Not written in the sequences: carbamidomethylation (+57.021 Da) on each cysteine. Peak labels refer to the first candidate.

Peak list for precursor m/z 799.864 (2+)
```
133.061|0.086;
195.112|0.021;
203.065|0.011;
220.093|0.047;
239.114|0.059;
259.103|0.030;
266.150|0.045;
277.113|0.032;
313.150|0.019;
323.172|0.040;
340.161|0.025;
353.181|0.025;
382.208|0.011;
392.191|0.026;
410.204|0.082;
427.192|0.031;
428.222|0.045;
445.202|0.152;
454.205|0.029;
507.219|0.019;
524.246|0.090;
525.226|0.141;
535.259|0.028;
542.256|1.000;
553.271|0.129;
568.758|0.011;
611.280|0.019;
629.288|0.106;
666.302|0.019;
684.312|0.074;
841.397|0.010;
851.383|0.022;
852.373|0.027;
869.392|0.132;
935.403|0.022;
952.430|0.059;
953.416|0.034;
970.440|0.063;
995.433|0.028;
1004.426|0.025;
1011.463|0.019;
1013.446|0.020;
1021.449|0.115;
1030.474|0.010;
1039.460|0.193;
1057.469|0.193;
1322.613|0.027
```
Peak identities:
m/z 133.06: y1
m/z 220.09: y2
m/z 277.11: y3
m/z 445.20: y5
m/z 542.26: y6
m/z 629.29: y7
m/z 239.11: b2
m/z 340.16: b3
m/z 454.21: b4
m/z 553.27: b5
m/z 684.31: b6
m/z 869.39: b8
m/z 970.44: b9
m/z 1057.47: b10
m/z 1322.61: b13
m/z 203.07: y2-NH3
m/z 259.10: y3-H2O
m/z 427.19: y5-H2O
m/z 524.25: y6-H2O
m/z 525.23: y6-NH3
m/z 611.28: y7-H2O
m/z 535.26: b5-H2O
m/z 666.30: b6-H2O
m/z 851.38: b8-H2O
m/z 852.37: b8-NH3
m/z 952.43: b9-H2O
m/z 953.42: b9-NH3
m/z 1039.46: b10-H2O
m/z 568.76: b11-H2O++
m/z 841.40: a8
m/z 195.11: internal PP
m/z 266.15: internal PPA
m/z 313.15: internal PAGS
m/z 323.17: internal PPAG
m/z 353.18: internal SPPA
m/z 410.20: internal PPAGS
Best candidate: THTNVMNATSPPAGSN (confidence 99%)
Chemical formula: C64H103N21O25S
Explained intensity: 90%
Bonds covered: 12 of 15
Protein match: WD repeat-containing protein 20 (WDR20, Q8TBZ3)
Species: Homo sapiens

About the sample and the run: Taxon: Homo sapiens. Spectra were acquired by HCD fragmentation.